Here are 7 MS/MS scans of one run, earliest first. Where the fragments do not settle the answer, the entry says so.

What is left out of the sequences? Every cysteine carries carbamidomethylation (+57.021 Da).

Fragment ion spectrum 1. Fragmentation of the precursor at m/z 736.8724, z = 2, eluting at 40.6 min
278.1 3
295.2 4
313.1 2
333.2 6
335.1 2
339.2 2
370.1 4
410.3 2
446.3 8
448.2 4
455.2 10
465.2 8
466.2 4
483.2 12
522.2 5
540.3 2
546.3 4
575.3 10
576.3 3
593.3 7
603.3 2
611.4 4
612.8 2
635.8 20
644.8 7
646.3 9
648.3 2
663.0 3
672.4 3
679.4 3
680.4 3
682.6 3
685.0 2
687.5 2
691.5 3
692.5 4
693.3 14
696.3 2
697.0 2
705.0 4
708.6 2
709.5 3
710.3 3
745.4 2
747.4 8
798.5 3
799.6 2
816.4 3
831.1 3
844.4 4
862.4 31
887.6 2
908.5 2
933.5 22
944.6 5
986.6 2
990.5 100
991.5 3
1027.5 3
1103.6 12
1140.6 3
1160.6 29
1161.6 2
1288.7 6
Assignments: 333.2 is y3 | 446.3 is y4 | 575.3 is y5 | 646.3 is y6 | 747.4 is y7 | 862.4 is y8 | 933.5 is y9 | 990.5 is y10 | 1103.6 is y11 | 1160.6 is y12 | 1288.7 is y13 | 644.8 is y13++ | 693.3 is y14++ | 313.1 is b3 | 370.1 is b4 | 483.2 is b5 | 540.3 is b6 | 611.4 is b7 | 1027.5 is b11 | 1140.6 is b12 | 844.4 is y8-H2O | 635.8 is y13-H2O++ | 295.2 is b3-H2O | 465.2 is b5-H2O | 522.2 is b6-H2O | 593.3 is b7-H2O | 455.2 is a5 | 576.3 is y5 isotope | 991.5 is y10 isotope | 1161.6 is y12 isotope
Ranking:
#1 SPQGLGAS[Formyl]TAEISAR [0.85]

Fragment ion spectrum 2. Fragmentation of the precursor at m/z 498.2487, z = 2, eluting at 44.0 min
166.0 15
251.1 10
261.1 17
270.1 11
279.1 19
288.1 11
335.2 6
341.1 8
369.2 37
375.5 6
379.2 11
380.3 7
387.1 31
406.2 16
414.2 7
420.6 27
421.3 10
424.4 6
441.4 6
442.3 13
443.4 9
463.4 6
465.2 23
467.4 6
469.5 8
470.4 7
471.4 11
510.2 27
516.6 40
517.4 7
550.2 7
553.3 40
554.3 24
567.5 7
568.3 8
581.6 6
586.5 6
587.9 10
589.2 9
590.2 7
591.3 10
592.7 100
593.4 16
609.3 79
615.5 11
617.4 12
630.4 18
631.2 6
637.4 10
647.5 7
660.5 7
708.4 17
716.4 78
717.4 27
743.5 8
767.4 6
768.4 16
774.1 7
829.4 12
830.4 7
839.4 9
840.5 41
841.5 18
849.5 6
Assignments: 379.2 is y3 | 510.2 is y4 | 609.3 is y5 | 708.4 is y6 | 288.1 is b3 | 387.1 is b4 | 617.4 is b6 | 849.5 is b8 | 591.3 is y5-H2O | 270.1 is b3-H2O | 369.2 is b4-H2O
Ranking:
#1 [Formyl]-SATVVMMTK [0.50]
#2 S[Formyl]ATVVMMTK [0.25]
#3 SAT[Formyl]VVMMTK [0.15]
The peaks do not settle the modification site.

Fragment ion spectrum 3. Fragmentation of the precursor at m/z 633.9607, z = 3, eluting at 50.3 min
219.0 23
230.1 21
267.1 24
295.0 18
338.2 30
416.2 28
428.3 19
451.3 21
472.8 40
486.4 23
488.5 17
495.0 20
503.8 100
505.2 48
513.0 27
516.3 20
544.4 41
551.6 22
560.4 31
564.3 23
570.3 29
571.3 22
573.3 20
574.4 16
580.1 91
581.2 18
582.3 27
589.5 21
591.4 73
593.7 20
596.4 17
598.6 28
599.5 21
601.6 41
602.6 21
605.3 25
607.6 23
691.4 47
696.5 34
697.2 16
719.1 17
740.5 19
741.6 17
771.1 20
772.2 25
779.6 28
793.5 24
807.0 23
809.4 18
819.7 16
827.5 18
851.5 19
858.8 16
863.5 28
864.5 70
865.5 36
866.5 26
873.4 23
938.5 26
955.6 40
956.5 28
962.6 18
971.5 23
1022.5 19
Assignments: 416.2 is y3 | 544.4 is y4 | 691.4 is y5 | 851.5 is y6 | 938.5 is y7 | 819.7 is y14++ | 505.2 is b4 | 605.3 is b11++ | 807.0 is b14++ | 863.5 is b15++ | 873.4 is b8-H2O | 472.8 is b9-H2O++ | 596.4 is b11-H2O++
Ranking:
#1 [Formyl]-HPLEPDSSASCFQQLR [0.75]

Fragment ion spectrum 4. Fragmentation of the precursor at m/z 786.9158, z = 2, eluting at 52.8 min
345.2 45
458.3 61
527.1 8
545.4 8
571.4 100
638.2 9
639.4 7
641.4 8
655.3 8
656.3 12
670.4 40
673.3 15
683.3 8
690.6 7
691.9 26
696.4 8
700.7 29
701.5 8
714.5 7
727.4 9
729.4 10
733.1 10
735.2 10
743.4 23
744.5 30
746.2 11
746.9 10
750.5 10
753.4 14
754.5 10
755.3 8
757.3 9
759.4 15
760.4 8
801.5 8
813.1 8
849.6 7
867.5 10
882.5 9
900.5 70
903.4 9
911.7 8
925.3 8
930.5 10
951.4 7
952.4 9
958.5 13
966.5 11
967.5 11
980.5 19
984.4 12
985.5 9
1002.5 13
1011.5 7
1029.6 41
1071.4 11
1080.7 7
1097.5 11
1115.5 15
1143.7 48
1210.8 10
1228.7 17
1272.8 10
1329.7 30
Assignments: 345.2 is y3 | 458.3 is y4 | 571.4 is y5 | 670.4 is y6 | 900.5 is y8 | 1029.6 is y9 | 1143.7 is y10 | 1272.8 is y11 | 1329.7 is y12 | 673.3 is b7 | 903.4 is b9 | 1002.5 is b10 | 1115.5 is b11 | 1228.7 is b12 | 882.5 is y8-H2O | 1011.5 is y9-H2O | 527.1 is b6-NH3 | 655.3 is b7-H2O | 656.3 is b7-NH3 | 984.4 is b10-H2O | 1097.5 is b11-H2O | 985.5 is b10-H2O isotope
Ranking:
#1 TAAGENEETVIIGLR [0.99]

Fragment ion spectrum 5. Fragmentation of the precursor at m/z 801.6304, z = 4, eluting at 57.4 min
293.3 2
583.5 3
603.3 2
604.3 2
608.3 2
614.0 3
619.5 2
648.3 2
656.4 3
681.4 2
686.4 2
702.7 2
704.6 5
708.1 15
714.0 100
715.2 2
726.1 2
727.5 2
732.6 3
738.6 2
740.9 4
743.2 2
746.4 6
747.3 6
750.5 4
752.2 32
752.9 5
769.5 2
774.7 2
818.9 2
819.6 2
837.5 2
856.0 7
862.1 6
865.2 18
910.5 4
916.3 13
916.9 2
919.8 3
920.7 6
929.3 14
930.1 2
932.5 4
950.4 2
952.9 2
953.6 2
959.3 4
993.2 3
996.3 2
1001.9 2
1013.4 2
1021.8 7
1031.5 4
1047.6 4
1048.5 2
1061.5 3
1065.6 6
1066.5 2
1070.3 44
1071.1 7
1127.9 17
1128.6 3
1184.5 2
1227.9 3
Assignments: 740.9 is y12++ | 865.2 is y14++ | 929.3 is y15++ | 993.2 is y16++ | 1070.3 is y18++ | 714.0 is y18+++ | 1127.9 is y19++ | 752.2 is y19+++ | 1227.9 is y21++ | 916.3 is y23+++ | 750.5 is b6 | 950.4 is b8 | 1065.6 is b9 | 932.5 is b8-H2O | 708.1 is y18-H2O+++ or y18-NH3+++ | 1066.5 is b9 isotope
Ranking:
#1 LSQEYESIDPGQQFTWEHS[Formyl]NLEANKPK [0.75]
#2 LSQEYESIDPGQQFTWEHSNLEANK[Formyl]PK [0.05]
The peaks do not settle the modification site.

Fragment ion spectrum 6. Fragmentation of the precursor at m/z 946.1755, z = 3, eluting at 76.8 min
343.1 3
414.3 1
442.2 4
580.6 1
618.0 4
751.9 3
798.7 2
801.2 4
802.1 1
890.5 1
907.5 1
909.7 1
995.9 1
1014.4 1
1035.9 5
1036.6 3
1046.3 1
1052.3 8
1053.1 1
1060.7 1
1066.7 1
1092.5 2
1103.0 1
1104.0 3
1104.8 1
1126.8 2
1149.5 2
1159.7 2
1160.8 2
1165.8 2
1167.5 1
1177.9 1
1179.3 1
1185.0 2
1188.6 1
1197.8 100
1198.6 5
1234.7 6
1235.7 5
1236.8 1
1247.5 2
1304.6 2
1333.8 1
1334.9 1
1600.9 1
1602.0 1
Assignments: 1234.7 is y12 | 618.0 is y12++ | 1035.9 is y19++ | 798.7 is y22+++ | 343.1 is b3 | 442.2 is b4 | 751.9 is b13++ | 1600.9 is b14 | 801.2 is b14++ | 1036.6 is b19++ | 1235.7 is y12 isotope | 1602.0 is b14 isotope
Ranking:
#1 DINVPLLPM[Oxidation]EHLIVPADTSMTLTGLK as its M+2 isotope [0.85]

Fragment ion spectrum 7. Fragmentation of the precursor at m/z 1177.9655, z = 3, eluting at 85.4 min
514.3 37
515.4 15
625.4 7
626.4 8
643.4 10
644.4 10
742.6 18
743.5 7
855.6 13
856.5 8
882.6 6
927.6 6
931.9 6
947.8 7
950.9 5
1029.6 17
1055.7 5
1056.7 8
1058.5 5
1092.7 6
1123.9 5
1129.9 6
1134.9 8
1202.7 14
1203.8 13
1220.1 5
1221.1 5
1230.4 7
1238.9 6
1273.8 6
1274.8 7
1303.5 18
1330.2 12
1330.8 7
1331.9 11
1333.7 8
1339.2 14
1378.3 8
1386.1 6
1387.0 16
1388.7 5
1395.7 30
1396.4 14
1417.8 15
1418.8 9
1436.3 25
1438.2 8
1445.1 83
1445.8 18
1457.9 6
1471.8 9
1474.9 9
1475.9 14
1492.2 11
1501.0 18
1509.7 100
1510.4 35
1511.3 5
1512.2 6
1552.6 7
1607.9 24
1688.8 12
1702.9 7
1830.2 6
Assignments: 514.3 is y5 | 643.4 is y6 | 742.6 is y7 | 855.6 is y8 | 1055.7 is y10 | 1202.7 is y11 | 1273.8 is y12 | 1330.8 is y13 | 1474.9 is y15 | 1702.9 is y17 | 1029.6 is b20++ | 1303.5 is b26++ | 1339.2 is b27++ | 1395.7 is b28++ | 1445.1 is b29++ | 1509.7 is b30++ | 1607.9 is b32++ | 625.4 is y6-H2O | 626.4 is y6-NH3 | 1220.1 is y25-H2O++ | 1092.7 is b22-H2O++ | 1330.2 is b27-H2O++ | 1387.0 is b28-H2O++ | 1436.3 is b29-H2O++ | 1501.0 is b30-H2O++ | 1417.8 is y14 or b14 | 515.4 is y5 isotope | 743.5 is y7 isotope | 856.5 is y8 isotope | 1203.8 is y11 isotope
Ranking:
#1 SADYVNLALKDGAVSLVIN[Deamidated]LGSGAFEAIVEPVNGK [0.50]
#2 SADYVN[Deamidated]LALKDGAVSLVINLGSGAFEAIVEPVNGK [0.20]
The peaks do not settle the modification site.

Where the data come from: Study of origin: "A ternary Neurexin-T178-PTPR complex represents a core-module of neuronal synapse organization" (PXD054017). The study covers Mus musculus and Rattus norvegicus. Sample details: material: brain membrane fraction; treatment: affinity purification with anti-NRX1-3; method: Orbitrap Elite, CID top10. The proteins underwent trypsin digestion. Fragment ions were generated by CID. Fragment masses are of low resolution, good to about 0.5 m/z.